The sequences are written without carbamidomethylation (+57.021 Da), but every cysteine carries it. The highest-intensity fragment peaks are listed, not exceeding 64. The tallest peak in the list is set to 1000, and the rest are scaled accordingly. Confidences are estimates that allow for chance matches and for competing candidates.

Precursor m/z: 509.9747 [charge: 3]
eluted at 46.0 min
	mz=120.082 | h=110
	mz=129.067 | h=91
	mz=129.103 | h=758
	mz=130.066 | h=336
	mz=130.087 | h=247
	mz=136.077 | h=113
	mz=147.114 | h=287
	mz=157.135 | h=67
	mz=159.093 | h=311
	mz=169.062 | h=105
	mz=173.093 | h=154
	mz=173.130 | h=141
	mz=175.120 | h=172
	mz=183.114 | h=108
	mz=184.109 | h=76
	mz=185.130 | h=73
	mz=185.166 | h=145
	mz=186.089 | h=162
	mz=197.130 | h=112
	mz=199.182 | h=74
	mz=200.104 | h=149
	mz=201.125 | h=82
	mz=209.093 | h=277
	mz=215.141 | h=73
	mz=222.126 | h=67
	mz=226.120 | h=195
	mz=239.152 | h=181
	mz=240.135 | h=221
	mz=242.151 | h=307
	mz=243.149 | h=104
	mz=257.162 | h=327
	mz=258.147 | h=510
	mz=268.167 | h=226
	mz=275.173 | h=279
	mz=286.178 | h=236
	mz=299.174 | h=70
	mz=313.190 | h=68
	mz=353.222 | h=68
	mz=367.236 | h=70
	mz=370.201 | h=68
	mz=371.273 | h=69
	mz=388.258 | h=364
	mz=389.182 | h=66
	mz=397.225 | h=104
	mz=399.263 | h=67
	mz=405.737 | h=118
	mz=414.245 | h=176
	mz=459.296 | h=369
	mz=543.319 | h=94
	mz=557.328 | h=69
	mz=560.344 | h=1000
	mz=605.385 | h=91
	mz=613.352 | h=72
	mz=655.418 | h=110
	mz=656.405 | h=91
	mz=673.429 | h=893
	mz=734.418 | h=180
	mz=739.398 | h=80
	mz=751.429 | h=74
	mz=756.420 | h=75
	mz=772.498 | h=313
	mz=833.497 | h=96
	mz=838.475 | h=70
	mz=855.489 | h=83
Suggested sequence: NKKWAQVLTALQK
Est. probability: 99%
Chemical formula: C70H118N20O18; Calculated monoisotopic mass: 1526.8933 Da; Precursor mass error: +5.9 ppm; Bond coverage: 9 of 12; Taxon: Homo sapiens
Annotated peaks: 129.103 -> y1-H2O+; 130.087 -> y1-NH3+; 147.114 -> y1+; 157.135 -> int(AL-CO); 159.093 -> immonium W; 173.093 -> int(TA); 185.130 -> int(AL); 197.130 -> int(LT-H2O); 200.104 -> int(AQ); 215.141 -> int(LT); 226.120 -> b2-NH3+; 242.151 -> int(LQ); 243.149 -> b2+; 257.162 -> y2-H2O+; 258.147 -> y2-NH3+; 268.167 -> int(LTA-H2O); 275.173 -> y2+; 286.178 -> int(LTA); 299.174 -> int(AQV); 313.190 -> int(ALQ); 370.201 -> b6-NH3++; 388.258 -> y3+; 399.263 -> int(LTAL); 459.296 -> y4+; 543.319 -> y5-NH3+; 557.328 -> b4+; 560.344 -> y5+; 655.418 -> y6-H2O+; 656.405 -> y6-NH3+; 673.429 -> y6+; 739.398 -> b6-NH3+; 756.420 -> b6+; 772.498 -> y7+; 855.489 -> b7+

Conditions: The specimen is from Homo sapiens. The digesting enzyme was trypsin. Fragmented by HCD.